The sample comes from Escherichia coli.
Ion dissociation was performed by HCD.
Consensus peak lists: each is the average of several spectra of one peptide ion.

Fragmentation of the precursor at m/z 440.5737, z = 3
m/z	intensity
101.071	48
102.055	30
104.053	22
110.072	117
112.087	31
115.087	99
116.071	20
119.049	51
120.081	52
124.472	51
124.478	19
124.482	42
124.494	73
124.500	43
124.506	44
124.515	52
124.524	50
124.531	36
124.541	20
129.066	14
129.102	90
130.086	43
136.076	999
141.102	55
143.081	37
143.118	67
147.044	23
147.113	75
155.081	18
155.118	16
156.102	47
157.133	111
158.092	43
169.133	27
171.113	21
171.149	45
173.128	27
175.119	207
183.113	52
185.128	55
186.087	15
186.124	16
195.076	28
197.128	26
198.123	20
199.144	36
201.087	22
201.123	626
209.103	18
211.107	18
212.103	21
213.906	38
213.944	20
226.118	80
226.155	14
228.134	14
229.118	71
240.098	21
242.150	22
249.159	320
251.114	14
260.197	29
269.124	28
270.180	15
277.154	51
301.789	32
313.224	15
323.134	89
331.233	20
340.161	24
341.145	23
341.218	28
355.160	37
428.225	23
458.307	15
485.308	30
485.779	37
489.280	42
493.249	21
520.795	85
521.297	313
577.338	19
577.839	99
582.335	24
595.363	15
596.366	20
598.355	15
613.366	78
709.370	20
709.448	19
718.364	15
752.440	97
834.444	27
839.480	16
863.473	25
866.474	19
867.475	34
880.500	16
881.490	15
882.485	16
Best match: DINPQGINHALK
Certainty: 99%
Modified residues: none
Peak annotations: a2 201.123, imm. H 110.072, y7 752.440, y1-H2O 129.102, y1 147.113, b2 229.118, imm. Q 101.071, y1-NH3 130.086, y9++ 489.280, y2 260.197, y8-NH3 863.473, y5 582.335, internal NPQ 340.161, y3 331.233, b2-H2O 211.107, y8 880.500, y8 13C2 882.485, y3-H2O 313.224, y8 13C 881.490